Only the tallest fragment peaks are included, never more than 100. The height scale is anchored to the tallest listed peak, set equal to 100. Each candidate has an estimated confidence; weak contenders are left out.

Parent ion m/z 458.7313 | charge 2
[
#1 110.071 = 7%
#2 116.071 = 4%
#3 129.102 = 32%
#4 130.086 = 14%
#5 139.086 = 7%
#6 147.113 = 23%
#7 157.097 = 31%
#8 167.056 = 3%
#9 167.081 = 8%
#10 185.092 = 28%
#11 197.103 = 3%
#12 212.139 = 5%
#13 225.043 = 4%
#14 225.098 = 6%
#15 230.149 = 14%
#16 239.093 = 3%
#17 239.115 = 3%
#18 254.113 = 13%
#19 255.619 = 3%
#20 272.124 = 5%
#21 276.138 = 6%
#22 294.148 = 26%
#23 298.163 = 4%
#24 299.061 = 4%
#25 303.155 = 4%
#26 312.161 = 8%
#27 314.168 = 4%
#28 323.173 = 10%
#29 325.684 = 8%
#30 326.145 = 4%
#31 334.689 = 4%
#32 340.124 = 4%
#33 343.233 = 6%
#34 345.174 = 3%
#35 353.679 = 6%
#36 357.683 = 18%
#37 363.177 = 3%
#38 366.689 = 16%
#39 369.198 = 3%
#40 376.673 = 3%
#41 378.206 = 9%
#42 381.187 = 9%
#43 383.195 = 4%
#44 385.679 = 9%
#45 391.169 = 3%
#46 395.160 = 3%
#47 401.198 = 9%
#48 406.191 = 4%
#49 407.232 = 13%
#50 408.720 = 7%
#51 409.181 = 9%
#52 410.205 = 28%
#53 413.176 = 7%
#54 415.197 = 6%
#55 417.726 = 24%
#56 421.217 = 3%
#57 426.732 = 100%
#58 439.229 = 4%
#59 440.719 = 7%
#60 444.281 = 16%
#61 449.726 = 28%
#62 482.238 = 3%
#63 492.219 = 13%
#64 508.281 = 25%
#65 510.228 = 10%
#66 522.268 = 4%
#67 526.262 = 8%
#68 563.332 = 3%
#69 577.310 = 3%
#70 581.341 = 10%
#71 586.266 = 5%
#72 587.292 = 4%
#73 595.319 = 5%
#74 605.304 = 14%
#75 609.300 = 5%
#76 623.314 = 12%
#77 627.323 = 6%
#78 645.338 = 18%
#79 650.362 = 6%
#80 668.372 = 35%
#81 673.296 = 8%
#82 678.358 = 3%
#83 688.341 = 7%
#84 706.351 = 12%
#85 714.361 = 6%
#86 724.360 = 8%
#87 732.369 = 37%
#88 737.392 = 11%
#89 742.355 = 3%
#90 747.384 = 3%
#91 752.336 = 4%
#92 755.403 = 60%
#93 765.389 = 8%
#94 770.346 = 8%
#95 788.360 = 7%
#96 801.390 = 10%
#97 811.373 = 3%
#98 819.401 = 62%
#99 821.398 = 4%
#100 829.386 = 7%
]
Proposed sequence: PSSHTLM(ox)K
How sure: 99%
Mods: oxidation on M7; Elemental formula: C38H65N11O13S; Precursor mass error: -0.4 ppm; Protein's organism: Homo sapiens; Measured neutral mass: 915.448 Da; Stretches of unproven order: none
Peak labels:
147.113	y1
294.148	y2
407.232	y3
508.281	y4
645.338	y5
323.173	y5++
732.369	y6
366.689	y6++
819.401	y7
410.205	y7++
185.092	b2
272.124	b3
409.181	b4
510.228	b5
255.619	b5++
623.314	b6
312.161	b6++
770.346	b7
385.679	b7++
129.102	y1-H2O
130.086	y1-NH3
230.149	y2-CH4SO
276.138	y2-H2O
343.233	y3-CH4SO
444.281	y4-CH4SO
581.341	y5-CH4SO
627.323	y5-H2O
314.168	y5-H2O++
668.372	y6-CH4SO
714.361	y6-H2O
334.689	y6-CH4SO++
357.683	y6-H2O++
755.403	y7-CH4SO
801.390	y7-H2O
378.206	y7-CH4SO++
401.198	y7-H2O++
167.081	b2-H2O
254.113	b3-H2O
391.169	b4-H2O
492.219	b5-H2O
605.304	b6-H2O
303.155	b6-H2O++
706.351	b7-CH4SO
752.336	b7-H2O
376.673	b7-H2O++
157.097	a2
381.187	a4
482.238	a5
595.319	a6
742.355	a7
426.732	precursor-CH4SO++
449.726	precursor-H2O++
197.103	internal-SH-CO
225.098	internal-SH
239.115	internal-HT
326.145	internal-SHT
413.176	internal-SSHT
439.229	internal-SHTL
110.071	imm(H)

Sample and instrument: The biological material was derived from Homo sapiens. MS/MS fragmentation: HCD.